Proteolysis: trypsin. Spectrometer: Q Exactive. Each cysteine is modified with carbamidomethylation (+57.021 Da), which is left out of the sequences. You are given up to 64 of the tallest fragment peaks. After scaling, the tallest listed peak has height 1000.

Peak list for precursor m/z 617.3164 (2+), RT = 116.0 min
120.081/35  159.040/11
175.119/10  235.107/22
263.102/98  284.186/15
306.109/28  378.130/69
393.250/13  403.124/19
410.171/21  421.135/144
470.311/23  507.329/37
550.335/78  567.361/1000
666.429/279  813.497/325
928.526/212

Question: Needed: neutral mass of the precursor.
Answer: 1232.618 Da. Working: subtract the proton mass 1.00728 from the m/z, then multiply by 2.

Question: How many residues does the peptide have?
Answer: A total of 10 residues.

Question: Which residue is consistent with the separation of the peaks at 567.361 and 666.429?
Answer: A residue mass of 99.068, that of valine (V), matches the observed gap of 99.068.

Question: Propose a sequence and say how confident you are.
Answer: (+43.01)-DFDFVPPVVR - 0.85

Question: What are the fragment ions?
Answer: immonium F at 120.081; b1 at 159.040; y1 at 175.119; int(FD-28) at 235.107; int(FD) at 263.102; y5(2+) at 284.186; b2 at 306.109; int(VPPV) at 393.250; b3-18 at 403.124; int(FDF) at 410.171; b3 at 421.135; y4 at 470.311; y5-17 at 550.335; y5 at 567.361; y6 at 666.429; y7 at 813.497; y8 at 928.526

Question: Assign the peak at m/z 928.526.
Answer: Identity of m/z 928.526: y8 - the last 8 residues (DFVPPVVR), charge 1+.